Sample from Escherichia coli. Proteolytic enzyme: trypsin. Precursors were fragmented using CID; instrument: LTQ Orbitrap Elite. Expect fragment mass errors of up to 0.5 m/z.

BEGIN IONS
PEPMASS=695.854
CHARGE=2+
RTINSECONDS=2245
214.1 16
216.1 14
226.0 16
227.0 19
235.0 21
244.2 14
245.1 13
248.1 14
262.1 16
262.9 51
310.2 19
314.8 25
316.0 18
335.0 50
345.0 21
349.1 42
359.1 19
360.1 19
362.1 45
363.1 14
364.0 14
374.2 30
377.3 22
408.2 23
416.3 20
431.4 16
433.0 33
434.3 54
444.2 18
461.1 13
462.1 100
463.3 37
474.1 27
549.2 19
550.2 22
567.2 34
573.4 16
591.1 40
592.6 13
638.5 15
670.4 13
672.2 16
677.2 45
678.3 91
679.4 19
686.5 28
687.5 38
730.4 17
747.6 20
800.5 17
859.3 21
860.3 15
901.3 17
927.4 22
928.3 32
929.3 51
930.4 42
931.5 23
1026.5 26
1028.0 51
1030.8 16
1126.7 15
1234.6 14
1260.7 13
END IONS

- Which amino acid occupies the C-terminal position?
  Arginine (R).

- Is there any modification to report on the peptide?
  Nope.

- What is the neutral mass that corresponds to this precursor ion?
  In daltons, 1389.693, from (m/z − 1.00728) × 2.

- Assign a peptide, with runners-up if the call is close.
  VNTEAERELSSR
Posterior probability: 0.99

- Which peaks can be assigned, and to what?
  262.1 y2 +SR; 349.1 y3 +S; 462.1 y4 +L; 591.1 y5 +E; 374.2 y6++ +R; 474.1 y8++ +AE; 929.3 b8; 859.3 y7-NH3; 901.3 a8; 444.2 b4 or y4-H2O

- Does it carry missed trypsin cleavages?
  Missed cleavage count: 1; located after R7.

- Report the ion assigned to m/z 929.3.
  The ion at m/z 929.3 is b8, corresponding to the first 8 residues (VNTEAERE), charge 1+.